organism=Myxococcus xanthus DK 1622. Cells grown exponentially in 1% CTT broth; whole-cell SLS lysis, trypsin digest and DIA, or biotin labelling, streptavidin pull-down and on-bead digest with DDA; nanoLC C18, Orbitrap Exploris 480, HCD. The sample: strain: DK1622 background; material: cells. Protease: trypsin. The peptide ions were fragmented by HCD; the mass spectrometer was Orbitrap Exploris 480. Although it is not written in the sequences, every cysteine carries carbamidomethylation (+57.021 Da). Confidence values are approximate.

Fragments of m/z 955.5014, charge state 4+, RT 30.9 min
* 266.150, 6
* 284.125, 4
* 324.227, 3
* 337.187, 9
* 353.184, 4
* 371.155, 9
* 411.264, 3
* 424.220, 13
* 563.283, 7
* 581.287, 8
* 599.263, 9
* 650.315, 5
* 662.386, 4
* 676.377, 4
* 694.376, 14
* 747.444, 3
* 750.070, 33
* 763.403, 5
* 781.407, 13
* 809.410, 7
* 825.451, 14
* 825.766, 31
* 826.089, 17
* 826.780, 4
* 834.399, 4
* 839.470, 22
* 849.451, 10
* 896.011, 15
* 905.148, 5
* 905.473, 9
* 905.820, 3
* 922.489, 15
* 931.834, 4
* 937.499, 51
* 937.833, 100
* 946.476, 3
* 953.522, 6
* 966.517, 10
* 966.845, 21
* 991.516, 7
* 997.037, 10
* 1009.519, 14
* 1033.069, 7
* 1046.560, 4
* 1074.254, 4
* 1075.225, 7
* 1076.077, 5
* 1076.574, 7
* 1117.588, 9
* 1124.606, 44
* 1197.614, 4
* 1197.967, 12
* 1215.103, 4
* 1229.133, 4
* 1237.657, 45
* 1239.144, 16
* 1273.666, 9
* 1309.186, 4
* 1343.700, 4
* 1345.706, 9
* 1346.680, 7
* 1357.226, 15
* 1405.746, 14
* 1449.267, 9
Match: VEPDASPLISPPAAPEPSASDLPQEPLLKPLSDRER (very likely)
Precursor mass error: +0.7 ppm; Share of listed intensity explained: 71%; Source protein: DNA-binding response regulator, LuxR family (MXAN_4072, Q1D523); Observed mass: 3817.976 Da; Stretches of unproven order: V1-E2, P3-S6, P7-L8, P12-A14, P15-E16, S18-A19, P23-E25, P26-R36
Annotated peaks:
662.39	y11(2+)
839.47	y14(2+)
896.01	y15(2+)
953.52	y16(2+)
997.04	y17(2+)
1076.08	y19(2+)
1124.61	y20(2+)
750.07	y20(3+)
1237.66	y22(2+)
1357.23	y25(2+)
905.15	y25(3+)
1405.75	y26(2+)
937.50	y26(3+)
1449.27	y27(2+)
966.52	y27(3+)
1074.25	y30(3+)
1197.61	y34(3+)
599.26	b6
809.41	b8
922.49	b9
1009.52	b10
1345.71	b14
1229.13	y22-NH3(2+)
991.52	b10-H2O
781.41	a8
1273.67	precursor(3+)
266.15	internal PPA
284.13	internal PDA
324.23	internal PLI
337.19	internal PPAA
353.18	internal SPPA
371.16	internal PDAS
411.26	internal SPLI
563.28	internal PPAAPE
937.83	y26(3+) M+1
966.85	y27(3+) M+1
1076.57	y19(2+) M+1